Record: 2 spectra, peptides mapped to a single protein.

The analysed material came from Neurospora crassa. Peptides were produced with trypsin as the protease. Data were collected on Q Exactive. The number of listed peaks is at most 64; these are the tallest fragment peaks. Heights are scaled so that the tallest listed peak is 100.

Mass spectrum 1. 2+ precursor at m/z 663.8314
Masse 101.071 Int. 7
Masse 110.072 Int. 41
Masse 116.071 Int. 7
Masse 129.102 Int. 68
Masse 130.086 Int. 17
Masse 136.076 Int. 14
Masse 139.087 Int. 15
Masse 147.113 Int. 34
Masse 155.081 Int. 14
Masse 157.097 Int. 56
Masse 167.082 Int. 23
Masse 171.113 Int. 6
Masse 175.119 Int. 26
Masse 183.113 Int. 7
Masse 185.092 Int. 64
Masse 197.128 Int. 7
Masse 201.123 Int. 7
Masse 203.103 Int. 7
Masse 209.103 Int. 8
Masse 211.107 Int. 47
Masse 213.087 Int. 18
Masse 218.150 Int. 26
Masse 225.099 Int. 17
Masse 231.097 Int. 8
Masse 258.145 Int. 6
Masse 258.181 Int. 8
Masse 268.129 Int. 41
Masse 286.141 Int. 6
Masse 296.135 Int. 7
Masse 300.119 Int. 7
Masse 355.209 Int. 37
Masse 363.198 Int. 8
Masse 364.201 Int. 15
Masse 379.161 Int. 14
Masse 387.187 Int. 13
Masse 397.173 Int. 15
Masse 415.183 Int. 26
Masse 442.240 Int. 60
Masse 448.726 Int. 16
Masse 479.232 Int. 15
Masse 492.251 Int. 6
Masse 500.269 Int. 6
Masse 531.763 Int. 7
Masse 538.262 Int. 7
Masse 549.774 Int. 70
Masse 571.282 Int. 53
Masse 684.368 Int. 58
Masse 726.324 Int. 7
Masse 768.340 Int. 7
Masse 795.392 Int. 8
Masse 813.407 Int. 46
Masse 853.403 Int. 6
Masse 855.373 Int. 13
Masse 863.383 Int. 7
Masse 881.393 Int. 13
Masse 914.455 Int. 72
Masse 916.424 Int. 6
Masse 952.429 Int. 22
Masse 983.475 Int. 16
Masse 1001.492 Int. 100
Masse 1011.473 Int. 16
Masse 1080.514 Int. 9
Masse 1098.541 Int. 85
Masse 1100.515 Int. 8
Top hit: [Acetyl]-SVPSTEIESHAK - 99%
Labelled peaks:
| m/z | ion |
|---|---|
| 110.072 | immonium H |
| 129.102 | y1-H2O |
| 130.086 | y1-NH3 |
| 147.113 | y1 |
| 157.097 | internal PS-CO |
| 167.082 | internal PS-H2O |
| 185.092 | internal PS |
| 197.128 | internal VP |
| 201.123 | a2 |
| 203.103 | internal TE-CO |
| 209.103 | internal HA |
| 211.107 | b2-H2O |
| 213.087 | internal TE-H2O |
| 218.150 | y2 |
| 225.099 | internal SH |
| 231.097 | internal TE |
| 268.129 | internal PST-H2O |
| 286.141 | internal PST |
| 296.135 | internal SHA |
| 355.209 | y3 |
| 415.183 | internal PSTE |
| 442.240 | y4 |
| 448.726 | y8-H2O++ |
| 549.774 | y10++ |
| 571.282 | y5 |
| 684.368 | y6 |
| 795.392 | y7-H2O |
| 813.407 | y7 |
| 914.455 | y8 |
| 983.475 | y9-H2O |
| 1001.492 | y9 |
| 1098.541 | y10 |

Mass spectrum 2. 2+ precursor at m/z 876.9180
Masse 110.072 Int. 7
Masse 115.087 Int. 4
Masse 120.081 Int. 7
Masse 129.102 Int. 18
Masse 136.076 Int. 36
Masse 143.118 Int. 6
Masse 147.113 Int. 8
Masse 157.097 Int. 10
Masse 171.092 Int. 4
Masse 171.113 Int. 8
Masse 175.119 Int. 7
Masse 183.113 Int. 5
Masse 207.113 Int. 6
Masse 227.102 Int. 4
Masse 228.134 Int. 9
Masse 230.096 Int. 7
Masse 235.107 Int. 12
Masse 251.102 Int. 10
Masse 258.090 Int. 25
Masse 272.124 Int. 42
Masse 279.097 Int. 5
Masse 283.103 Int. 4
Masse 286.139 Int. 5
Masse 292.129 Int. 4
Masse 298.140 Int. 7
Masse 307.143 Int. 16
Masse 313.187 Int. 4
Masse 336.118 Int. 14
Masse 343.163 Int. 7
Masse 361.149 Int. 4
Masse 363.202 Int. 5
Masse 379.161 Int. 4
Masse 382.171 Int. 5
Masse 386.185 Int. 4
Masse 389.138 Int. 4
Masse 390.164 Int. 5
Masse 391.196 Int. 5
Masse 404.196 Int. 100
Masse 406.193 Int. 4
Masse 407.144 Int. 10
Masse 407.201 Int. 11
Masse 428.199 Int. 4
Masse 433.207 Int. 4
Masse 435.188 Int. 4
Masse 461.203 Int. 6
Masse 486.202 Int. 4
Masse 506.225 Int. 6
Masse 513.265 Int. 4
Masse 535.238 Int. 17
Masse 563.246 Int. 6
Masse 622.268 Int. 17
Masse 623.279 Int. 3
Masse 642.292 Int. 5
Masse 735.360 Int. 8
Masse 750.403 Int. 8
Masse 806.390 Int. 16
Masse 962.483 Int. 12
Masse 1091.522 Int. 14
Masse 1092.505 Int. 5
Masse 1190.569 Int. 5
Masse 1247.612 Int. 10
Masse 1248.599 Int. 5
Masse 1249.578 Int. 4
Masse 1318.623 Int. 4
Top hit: VGDYAGVEGVALSMPC[Carbamidomethyl]K - 99%
Labelled peaks:
| m/z | ion |
|---|---|
| 129.102 | a2 |
| 136.076 | immonium Y |
| 143.118 | internal VA-CO |
| 147.113 | y1 |
| 157.097 | b2 |
| 171.113 | internal VA |
| 207.113 | internal YA-CO |
| 228.134 | internal AGV |
| 230.096 | internal PC[Carbamidomethyl]-CO |
| 235.107 | internal YA |
| 251.102 | internal DY-CO |
| 258.090 | internal PC[Carbamidomethyl] |
| 272.124 | b3 |
| 279.097 | internal DY |
| 286.139 | internal GVE |
| 292.129 | internal YAG |
| 307.143 | y2 |
| 336.118 | internal GDY |
| 343.163 | internal GVEG |
| 386.185 | y3-H2O |
| 391.196 | internal YAGV |
| 404.196 | y3 |
| 435.188 | b4 |
| 506.225 | b5 |
| 535.238 | y4 |
| 563.246 | b6 |
| 622.268 | y5 |
| 735.360 | y6 |
| 806.390 | y7 |
| 962.483 | y9 |
| 1091.522 | y10 |
| 1247.612 | y12 |

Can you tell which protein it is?
L-lactate dehydrogenase (tca-17, Q7SES6).

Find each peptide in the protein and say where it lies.
SVPSTEIESHAK (2-13), VGDYAGVEGVALSMPCK (268-284).

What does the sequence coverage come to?
Out of 324 residues, 29; that is 9%.